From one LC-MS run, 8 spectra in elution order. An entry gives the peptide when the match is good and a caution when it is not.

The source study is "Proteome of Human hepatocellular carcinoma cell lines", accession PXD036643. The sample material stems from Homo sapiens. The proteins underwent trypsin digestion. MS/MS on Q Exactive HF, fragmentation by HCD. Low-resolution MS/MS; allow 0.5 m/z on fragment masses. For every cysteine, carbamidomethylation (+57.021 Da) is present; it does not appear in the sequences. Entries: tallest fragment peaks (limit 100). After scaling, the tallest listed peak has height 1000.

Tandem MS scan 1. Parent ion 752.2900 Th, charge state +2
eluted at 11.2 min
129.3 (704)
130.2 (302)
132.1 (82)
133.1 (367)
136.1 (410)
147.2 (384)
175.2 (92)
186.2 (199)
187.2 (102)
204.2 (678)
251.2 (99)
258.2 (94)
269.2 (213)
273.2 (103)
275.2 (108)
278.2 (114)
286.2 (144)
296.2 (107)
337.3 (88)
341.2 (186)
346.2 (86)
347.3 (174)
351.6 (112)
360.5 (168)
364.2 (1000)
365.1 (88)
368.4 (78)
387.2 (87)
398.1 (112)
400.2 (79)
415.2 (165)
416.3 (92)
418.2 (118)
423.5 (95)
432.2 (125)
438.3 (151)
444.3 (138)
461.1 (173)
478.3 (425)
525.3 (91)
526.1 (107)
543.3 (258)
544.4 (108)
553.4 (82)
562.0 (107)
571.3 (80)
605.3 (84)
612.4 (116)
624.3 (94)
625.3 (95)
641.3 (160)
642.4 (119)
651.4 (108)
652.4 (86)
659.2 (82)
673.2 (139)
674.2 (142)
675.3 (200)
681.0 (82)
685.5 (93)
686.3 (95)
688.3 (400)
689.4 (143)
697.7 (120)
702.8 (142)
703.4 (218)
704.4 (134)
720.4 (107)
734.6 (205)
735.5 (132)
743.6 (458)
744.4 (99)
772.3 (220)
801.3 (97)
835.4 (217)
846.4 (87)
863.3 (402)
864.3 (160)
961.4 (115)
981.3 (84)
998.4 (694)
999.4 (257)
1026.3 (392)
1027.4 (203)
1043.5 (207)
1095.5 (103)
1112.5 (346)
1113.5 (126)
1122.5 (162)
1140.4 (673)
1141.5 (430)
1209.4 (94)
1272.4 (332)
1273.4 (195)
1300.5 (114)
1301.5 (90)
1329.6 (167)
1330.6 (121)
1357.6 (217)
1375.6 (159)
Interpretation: EREQCCYNCGK, 99%
Mass error: -3.1 ppm; Backbone bonds with an ion: 9 of 10; Organism: Homo sapiens; Stretches of unproven order: E1-R2
Matched peaks:
mz,ion
136.1,imm Y
147.2,y1
186.2,y2-H2O
204.2,y2
258.2,a2
269.2,b2-NH3
286.2,b2
346.2,y3-H2O
364.2,y3
365.1,y3 isotope
387.2,a3
398.1,b3-NH3
415.2,b3
478.3,y4
525.3,b4-H2O
543.3,b4
544.4,b4 isotope
624.3,y5-NH3
641.3,y5
686.3,b5-NH3
703.4,b5
743.6,precursor-H2O^2+
801.3,y6
835.4,a6
863.3,b6
864.3,b6 isotope
961.4,y7
1026.3,b7
1027.4,b7 isotope
1122.5,b8-H2O
1140.4,b8
1141.5,b8 isotope
1300.5,b9
1301.5,b9 isotope
1357.6,b10

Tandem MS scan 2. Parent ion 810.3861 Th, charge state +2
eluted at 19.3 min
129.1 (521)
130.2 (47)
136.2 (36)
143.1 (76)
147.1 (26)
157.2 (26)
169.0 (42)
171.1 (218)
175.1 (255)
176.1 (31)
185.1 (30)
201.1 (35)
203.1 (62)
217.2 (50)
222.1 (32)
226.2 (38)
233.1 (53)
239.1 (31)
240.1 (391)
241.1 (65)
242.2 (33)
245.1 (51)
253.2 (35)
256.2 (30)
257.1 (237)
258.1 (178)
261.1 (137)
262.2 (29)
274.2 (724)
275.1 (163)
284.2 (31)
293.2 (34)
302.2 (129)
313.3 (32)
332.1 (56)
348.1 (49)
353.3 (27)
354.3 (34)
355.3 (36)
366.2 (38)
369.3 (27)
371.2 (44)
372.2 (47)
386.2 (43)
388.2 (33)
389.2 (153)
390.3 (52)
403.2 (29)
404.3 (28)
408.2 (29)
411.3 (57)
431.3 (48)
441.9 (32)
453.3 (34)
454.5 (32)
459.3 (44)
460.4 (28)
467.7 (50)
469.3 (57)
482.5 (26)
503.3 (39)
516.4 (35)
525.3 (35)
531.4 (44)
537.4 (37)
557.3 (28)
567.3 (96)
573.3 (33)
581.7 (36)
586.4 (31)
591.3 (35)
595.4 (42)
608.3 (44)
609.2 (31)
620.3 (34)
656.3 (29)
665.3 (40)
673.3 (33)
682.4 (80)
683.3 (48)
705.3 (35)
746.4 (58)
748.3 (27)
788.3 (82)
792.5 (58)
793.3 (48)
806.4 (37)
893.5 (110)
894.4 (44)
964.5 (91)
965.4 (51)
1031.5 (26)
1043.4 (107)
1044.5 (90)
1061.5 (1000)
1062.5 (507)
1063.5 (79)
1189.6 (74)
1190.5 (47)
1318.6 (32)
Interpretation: VAMEKPASTNSDDVR, 99%
Mass error: -2.7 ppm; Backbone bonds with an ion: 11 of 14; Organism: Homo sapiens; Cleavage: one end was not made by the enzyme; Stretches of unproven order: V1-A2, S11-D12, D13-V14
Matched peaks:
mz,ion
143.1,a2
157.2,y1-H2O
171.1,b2
175.1,y1
256.2,y2-H2O
257.1,y2-NH3
274.2,y2 or a3
284.2,b3-H2O
302.2,b3
371.2,y3-H2O
372.2,y3-NH3
389.2,y3
390.3,y3 isotope
403.2,a4
431.3,b4
573.3,y5-H2O
591.3,y5
656.3,b6
705.3,y6
788.3,y7-H2O
806.4,y7
893.5,y8
894.4,y8 isotope
964.5,y9
965.4,y9 isotope
1043.4,y10-H2O
1061.5,y10
1062.5,y10 isotope
1189.6,y11
1190.5,y11 isotope

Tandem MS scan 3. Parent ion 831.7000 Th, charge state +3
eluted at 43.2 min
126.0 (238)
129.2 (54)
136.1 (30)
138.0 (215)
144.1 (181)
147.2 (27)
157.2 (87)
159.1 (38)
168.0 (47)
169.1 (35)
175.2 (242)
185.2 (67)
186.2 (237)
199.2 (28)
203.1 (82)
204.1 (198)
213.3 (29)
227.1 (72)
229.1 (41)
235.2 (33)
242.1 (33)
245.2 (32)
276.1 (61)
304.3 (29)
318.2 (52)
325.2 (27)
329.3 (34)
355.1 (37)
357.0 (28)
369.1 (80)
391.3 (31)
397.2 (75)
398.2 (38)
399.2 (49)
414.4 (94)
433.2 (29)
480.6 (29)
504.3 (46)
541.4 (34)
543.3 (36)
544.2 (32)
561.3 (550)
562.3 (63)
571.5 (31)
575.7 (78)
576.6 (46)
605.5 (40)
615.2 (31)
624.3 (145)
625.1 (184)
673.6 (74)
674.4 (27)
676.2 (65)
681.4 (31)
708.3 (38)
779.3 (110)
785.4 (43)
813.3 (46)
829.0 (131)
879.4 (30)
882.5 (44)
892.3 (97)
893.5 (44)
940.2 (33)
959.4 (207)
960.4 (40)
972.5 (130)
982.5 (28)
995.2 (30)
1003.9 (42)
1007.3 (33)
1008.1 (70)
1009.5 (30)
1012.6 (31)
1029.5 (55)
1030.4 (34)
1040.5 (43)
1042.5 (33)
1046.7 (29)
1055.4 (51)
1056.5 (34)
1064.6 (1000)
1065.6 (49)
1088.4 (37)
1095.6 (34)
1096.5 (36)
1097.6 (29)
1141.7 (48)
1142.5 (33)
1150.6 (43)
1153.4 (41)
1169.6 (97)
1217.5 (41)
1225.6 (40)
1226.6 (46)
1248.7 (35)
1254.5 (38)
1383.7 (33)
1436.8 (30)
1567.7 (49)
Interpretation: ASTNIQDTEGNTPLHLACDEER, carrying a sodium ion in place of a proton (+21.982 Da) at an undetermined site, 40%
Matched peaks:
mz,ion
157.2,y1-H2O
159.1,b2
175.2,y1
242.1,b3-H2O
433.2,y3
615.2,b6
708.3,y5
779.3,y6
892.3,y7
982.5,b9
1003.9,y17^2+
1029.5,y8
1030.4,y8 isotope
1095.6,b20^2+
1153.4,b11
1254.5,b12

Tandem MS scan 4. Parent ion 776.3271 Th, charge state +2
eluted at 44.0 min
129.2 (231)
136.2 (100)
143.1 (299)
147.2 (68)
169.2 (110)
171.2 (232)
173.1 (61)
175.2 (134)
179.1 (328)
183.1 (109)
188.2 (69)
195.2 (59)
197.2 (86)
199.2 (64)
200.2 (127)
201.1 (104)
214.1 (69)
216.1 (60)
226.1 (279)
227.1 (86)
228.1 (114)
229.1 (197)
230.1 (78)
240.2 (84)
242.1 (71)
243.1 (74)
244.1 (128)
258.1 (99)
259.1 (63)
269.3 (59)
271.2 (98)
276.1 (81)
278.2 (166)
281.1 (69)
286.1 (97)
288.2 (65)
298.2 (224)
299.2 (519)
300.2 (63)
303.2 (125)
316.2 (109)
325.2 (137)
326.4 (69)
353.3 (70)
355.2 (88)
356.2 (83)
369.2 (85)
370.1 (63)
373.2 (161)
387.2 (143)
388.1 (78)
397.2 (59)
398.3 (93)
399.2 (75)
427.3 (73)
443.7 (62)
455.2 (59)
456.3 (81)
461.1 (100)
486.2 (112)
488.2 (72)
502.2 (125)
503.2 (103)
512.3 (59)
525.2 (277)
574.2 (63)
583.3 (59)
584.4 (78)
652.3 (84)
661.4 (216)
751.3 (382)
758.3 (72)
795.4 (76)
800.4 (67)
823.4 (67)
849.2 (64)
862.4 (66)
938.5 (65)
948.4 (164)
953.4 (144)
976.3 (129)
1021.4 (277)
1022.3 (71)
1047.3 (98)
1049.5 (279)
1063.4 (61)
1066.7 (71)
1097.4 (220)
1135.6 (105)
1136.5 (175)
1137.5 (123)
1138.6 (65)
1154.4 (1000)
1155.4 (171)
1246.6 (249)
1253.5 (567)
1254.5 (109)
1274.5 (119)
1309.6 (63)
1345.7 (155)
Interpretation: GLQVGGCEPEPQVC, carrying a sodium ion in place of a proton (+21.982 Da) at an undetermined site, 90%
Organism: Homo sapiens
Matched peaks:
mz,ion
143.1,a2
171.2,b2
179.1,y1
271.2,a3
278.2,y2
281.1,b3-H2O
299.2,b3
398.3,b4
427.3,a5
455.2,b5
486.2,y4-NH3
512.3,b6
751.3,y6
862.4,y7-H2O
1021.4,a10
1049.5,b10
1097.4,y9
1154.4,y10
1155.4,y10 isotope
1253.5,y11
1254.5,y11 isotope
1274.5,b12
1345.7,a13

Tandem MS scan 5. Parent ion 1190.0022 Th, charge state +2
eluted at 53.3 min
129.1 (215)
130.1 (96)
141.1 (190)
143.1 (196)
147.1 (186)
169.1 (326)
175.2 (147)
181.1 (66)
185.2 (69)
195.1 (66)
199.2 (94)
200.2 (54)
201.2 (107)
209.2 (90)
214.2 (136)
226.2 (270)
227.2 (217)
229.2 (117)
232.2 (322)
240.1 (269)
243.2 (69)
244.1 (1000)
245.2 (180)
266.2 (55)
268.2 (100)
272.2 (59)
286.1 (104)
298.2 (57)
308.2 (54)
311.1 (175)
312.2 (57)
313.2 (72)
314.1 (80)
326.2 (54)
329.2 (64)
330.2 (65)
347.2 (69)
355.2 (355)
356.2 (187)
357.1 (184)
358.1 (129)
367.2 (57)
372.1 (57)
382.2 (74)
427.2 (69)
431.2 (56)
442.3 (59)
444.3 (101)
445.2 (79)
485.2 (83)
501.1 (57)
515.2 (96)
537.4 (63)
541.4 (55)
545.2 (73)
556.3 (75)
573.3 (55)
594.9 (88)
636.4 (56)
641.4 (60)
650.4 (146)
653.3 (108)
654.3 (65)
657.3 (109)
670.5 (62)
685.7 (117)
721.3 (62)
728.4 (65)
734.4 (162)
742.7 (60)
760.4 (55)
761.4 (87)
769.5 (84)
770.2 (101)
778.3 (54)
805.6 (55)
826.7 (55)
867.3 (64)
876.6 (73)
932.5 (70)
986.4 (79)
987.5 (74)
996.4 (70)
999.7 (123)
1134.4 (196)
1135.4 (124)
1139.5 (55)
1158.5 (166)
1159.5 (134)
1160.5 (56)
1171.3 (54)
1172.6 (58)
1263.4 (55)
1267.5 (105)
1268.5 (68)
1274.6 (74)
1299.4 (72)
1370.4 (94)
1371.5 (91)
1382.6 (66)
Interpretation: AAAPAPEEEMDECEQALAAEPK + a sodium ion in place of a proton (+21.982 Da) (site open), 90%
Organism: Homo sapiens
Matched peaks:
mz,ion
129.1,y1-H2O
143.1,b2
147.1,y1
214.2,b3
226.2,y2-H2O
244.1,y2
311.1,b4
382.2,b5
537.4,y5
650.4,y6
721.3,y7
999.7,y17^2+
1267.5,y11
1268.5,y11 isotope
1382.6,y12

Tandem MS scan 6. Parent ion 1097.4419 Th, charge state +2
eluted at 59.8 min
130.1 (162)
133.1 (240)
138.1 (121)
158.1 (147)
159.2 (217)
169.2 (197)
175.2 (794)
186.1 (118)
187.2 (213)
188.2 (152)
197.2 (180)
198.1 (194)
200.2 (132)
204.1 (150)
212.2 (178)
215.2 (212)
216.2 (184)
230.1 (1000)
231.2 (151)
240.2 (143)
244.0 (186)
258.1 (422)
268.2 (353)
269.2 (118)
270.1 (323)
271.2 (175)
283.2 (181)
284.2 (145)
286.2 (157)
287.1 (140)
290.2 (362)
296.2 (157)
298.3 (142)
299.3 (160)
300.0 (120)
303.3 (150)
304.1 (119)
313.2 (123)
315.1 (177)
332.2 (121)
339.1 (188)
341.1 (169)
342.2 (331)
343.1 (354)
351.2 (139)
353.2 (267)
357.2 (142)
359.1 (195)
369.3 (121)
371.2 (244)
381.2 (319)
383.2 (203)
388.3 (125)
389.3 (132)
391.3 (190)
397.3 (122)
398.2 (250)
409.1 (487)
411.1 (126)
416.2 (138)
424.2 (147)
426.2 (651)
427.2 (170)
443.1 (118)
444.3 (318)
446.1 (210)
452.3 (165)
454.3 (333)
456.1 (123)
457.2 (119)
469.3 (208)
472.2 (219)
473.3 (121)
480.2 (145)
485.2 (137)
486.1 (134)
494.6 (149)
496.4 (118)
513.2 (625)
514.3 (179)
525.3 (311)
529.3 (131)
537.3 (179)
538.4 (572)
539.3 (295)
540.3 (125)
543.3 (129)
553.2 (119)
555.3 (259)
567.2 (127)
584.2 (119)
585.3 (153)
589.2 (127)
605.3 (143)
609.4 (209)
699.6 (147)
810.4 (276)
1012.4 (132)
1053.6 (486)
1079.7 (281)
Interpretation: NTFTAWSDEESDYEIDDR selected as M+1, 15% / DNLTLWTSDQQDDDGGEGNN, 10%
The evidence is split between these peptides.
Matched peaks, assuming the first:
mz,ion
159.2,imm W
175.2,y1
198.1,b2-H2O
290.2,y2
446.1,b4-H2O
810.4,y6
1012.4,y8

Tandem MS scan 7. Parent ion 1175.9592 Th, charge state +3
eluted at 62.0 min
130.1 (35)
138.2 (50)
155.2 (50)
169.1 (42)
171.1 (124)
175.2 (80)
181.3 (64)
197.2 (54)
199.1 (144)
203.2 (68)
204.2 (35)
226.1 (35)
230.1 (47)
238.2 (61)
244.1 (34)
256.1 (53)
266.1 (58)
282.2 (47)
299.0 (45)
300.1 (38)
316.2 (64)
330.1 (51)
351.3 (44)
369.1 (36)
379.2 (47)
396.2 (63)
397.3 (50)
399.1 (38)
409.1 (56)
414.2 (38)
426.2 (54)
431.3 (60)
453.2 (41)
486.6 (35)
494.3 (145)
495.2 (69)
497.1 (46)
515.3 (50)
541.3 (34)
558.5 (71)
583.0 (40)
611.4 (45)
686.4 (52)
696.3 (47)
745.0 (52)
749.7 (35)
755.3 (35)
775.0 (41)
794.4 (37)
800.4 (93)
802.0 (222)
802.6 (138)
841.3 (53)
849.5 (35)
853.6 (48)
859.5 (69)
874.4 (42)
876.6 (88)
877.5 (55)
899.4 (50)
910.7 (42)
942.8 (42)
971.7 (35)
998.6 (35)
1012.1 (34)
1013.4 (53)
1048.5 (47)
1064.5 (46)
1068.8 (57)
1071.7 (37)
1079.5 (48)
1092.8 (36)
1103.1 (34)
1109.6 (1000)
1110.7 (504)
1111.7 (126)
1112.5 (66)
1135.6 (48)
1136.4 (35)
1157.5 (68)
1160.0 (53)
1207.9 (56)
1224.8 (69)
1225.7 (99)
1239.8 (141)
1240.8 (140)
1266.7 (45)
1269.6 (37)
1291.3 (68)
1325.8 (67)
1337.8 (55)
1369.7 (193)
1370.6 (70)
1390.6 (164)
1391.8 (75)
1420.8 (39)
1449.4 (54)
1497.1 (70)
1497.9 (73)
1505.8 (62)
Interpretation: SDMPTPGTSATPGLRPGLGKPPAIDPLVNQAAAGLR selected as M+2, 99%
Backbone bonds with an ion: 15 of 35; Organism: Homo sapiens; Stretches of unproven order: S1-D2, M3-P4, P6-T8, A10-T11, P12-K20, P22-A23, P26-L27, N29-Q30, A31-L35
Matched peaks:
mz,ion
175.2,y1
203.2,b2
316.2,b3-H2O
431.3,b4
558.5,y6
800.4,y8
802.0,y16^2+
874.4,b9
899.4,y9
1109.6,y11
1110.7,y11 isotope
1224.8,y12
1239.8,y25^2+
1325.8,y27^2+
1337.8,y13
1369.7,y28^2+
1497.1,y31^2+
1505.8,y15

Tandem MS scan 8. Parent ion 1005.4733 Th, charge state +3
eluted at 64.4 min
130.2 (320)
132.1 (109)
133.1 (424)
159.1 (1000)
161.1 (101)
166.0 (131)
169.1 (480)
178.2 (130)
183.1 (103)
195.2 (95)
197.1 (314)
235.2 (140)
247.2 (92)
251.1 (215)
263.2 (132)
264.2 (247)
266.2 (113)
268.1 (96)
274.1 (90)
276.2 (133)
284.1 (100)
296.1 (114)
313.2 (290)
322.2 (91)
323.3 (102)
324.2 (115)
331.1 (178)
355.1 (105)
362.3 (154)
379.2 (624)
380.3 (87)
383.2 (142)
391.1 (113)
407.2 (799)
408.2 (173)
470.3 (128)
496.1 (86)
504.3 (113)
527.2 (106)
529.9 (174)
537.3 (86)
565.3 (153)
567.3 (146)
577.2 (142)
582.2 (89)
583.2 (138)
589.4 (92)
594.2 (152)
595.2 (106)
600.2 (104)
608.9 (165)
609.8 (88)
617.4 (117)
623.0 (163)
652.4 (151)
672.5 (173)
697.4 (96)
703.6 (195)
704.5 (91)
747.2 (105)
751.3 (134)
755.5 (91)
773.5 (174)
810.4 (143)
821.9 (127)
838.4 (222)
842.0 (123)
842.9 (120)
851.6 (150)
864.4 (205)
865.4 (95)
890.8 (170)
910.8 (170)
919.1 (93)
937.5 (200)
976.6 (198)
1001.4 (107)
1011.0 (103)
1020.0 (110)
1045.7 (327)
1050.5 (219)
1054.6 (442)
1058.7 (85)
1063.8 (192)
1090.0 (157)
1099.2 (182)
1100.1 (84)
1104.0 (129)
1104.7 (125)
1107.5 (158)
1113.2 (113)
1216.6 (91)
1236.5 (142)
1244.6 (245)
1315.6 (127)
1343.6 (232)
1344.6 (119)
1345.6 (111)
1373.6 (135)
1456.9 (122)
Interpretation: LGVHPLSCHGWVLGEHGDSSVPVWSGMN, 99%
Mass error: +0.6 ppm; Backbone bonds with an ion: 18 of 27; Organism: Homo sapiens; Cleavage: one end was not made by the enzyme; Stretches of unproven order: L1-H4, S7-C8, D18-S19, S20-V21, P22-V23, W24-G26
Matched peaks:
mz,ion
133.1,y1
159.1,imm W
264.2,y2
379.2,a4
391.1,y4-NH3
407.2,b4
504.3,b5
529.9,b10^2+
577.2,y5-NH3
594.2,y5
617.4,b6
623.0,b11^2+
672.5,b12^2+
751.3,y14^2+
821.9,b15^2+
864.4,b8
865.4,b8 isotope
890.8,b16^2+
919.1,b17^2+
976.6,y9 or b18^2+
1001.4,b9
1020.0,b19^2+
1054.6,b20-H2O^2+
1058.7,b10
1113.2,b21^2+
1244.6,b11
1343.6,b12
1344.6,b12 isotope
1456.9,b13